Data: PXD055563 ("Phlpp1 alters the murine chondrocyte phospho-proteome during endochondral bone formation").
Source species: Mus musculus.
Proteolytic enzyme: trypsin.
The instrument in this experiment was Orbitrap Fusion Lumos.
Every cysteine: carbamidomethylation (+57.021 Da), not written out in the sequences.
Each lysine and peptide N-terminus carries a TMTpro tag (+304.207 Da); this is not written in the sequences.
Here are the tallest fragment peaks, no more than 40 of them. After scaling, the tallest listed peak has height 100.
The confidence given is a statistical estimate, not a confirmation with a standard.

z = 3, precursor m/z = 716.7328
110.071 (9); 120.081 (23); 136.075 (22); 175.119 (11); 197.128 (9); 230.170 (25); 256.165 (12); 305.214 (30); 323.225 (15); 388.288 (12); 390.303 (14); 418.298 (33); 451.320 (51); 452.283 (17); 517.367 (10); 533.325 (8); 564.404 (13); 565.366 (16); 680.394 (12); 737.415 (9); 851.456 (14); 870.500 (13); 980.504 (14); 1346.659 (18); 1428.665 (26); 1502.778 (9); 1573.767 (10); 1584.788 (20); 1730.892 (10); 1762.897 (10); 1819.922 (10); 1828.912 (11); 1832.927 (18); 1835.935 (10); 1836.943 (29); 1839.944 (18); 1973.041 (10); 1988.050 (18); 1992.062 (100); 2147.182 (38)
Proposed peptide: IIDETMAQLQDLK + a sodium ion in place of a proton (+21.982 Da) (site open) (prob. 35%)
Precursor neutral mass: 2147.177 Da
Annotation:
110.071 (9) [none]; 120.081 (23) [none]; 136.075 (22) [none]; 175.119 (11) [none]; 197.128 (9) [none]; 230.170 (25) [none]; 256.165 (12) [none]; 305.214 (30) [cleaved tag]; 323.225 (15) [none]; 388.288 (12) [none]; 390.303 (14) [a1]; 418.298 (33) [b1]; 451.320 (51) [y1]; 452.283 (17) [none]; 517.367 (10) [none]; 533.325 (8) [none]; 564.404 (13) [y2]; 565.366 (16) [none]; 680.394 (12) [none]; 737.415 (9) [none]; 851.456 (14) [none]; 870.500 (13) [none]; 980.504 (14) [none]; 1346.659 (18) [none]; 1428.665 (26) [none]; 1502.778 (9) [y10]; 1573.767 (10) [none]; 1584.788 (20) [b11]; 1730.892 (10) [y12]; 1762.897 (10) [none]; 1819.922 (10) [none]; 1828.912 (11) [none]; 1832.927 (18) [none]; 1835.935 (10) [none]; 1836.943 (29) [none]; 1839.944 (18) [none]; 1973.041 (10) [none]; 1988.050 (18) [none]; 1992.062 (100) [none]; 2147.182 (38) [none]